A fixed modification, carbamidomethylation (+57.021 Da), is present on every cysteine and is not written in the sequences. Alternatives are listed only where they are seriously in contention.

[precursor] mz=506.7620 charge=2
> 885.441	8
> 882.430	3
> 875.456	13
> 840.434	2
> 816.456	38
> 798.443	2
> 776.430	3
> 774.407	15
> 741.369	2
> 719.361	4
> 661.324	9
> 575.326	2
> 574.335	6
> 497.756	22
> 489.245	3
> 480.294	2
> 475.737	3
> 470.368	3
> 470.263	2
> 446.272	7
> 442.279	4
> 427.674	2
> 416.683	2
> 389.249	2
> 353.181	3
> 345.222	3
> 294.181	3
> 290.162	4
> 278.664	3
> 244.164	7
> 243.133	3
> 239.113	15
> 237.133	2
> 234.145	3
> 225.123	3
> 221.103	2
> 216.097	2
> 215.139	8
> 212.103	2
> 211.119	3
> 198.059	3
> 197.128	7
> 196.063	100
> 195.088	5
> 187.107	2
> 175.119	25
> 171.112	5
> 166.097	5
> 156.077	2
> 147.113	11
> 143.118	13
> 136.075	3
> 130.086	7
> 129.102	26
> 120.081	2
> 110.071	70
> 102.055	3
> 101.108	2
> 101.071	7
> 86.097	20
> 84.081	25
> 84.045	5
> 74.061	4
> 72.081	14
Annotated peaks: 110.07 H immonium, 175.12 y1, 497.76 precursor-H2O(2+), 86.10 L/I immonium, 774.41 y7, 239.11 b2, 875.46 y8, 661.32 y6, 74.06 T immonium, 211.12 a2, 221.10 b2-H2O
Likeliest peptide: HTLSGLNDR (confidence 0.98)
PTMs: none
Elemental formula: C41H69N15O15
Monoisotopic mass: 1011.5098 Da
Error: -0.3 ppm
Matched intensity: 33%
Bond coverage: 4 of 8
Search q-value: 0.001
Neutral mass: 1011.509 Da
Order not shown by the fragments: S4-D8

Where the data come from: Species of origin: Danio rerio. Digestion was done with trypsin. Spectra from Q Exactive.